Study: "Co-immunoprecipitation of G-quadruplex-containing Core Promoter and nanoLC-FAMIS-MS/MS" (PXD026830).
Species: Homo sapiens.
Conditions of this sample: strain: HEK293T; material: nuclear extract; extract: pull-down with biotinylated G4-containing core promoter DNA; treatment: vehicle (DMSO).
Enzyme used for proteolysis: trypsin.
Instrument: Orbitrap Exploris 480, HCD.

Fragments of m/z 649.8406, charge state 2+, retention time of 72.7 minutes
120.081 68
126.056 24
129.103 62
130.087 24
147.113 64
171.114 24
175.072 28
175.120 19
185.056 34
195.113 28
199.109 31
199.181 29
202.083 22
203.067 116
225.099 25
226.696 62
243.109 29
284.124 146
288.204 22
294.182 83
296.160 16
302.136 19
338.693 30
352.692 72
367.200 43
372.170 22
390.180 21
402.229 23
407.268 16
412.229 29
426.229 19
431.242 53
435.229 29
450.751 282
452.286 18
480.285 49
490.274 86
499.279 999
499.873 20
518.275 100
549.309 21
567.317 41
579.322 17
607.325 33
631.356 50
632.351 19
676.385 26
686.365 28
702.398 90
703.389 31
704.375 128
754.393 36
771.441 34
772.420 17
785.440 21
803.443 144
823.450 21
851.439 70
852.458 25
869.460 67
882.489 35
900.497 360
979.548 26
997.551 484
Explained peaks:
m/z 120.081: immonium F
m/z 129.103: y1-H2O
m/z 130.087: y1-NH3
m/z 147.113: y1
m/z 171.114: PT-CO internal
m/z 175.072: a2
m/z 185.056: b2-H2O
m/z 195.113: PP internal
m/z 199.109: PT internal
m/z 203.067: b2
m/z 225.099: SH internal
m/z 284.124: b3-H2O
m/z 294.182: y2
m/z 296.160: PPT internal
m/z 302.136: b3
m/z 367.200: PPTA internal
m/z 372.170: SHF internal
m/z 402.229: y7 2+
m/z 431.242: y3
m/z 450.751: y8 2+
m/z 480.285: PPTAI internal
m/z 490.274: y9-H2O 2+
m/z 499.279: y9 2+
m/z 518.275: y4
m/z 567.317: PPTAIS internal
m/z 607.325: PTAISH internal
m/z 631.356: y5
m/z 702.398: y6
m/z 785.440: y7-H2O
m/z 803.443: y7
m/z 882.489: y8-H2O
m/z 900.497: y8
m/z 979.548: y9-H2O
m/z 997.551: y9
Interpretation: DSVPPTAISHFK 99%
PTMs: none; Calculated monoisotopic mass: 1297.6667 Da; Bonds covered: 10 of 11; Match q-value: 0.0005; Protein: Nucleolar RNA helicase 2 (DDX21, Q9NR30); Residues: 584-595; Taxon: Homo sapiens; Measured neutral mass: 1297.667 Da; Cleavage: one end was not made by the enzyme; Stretches of unproven order: D1-S2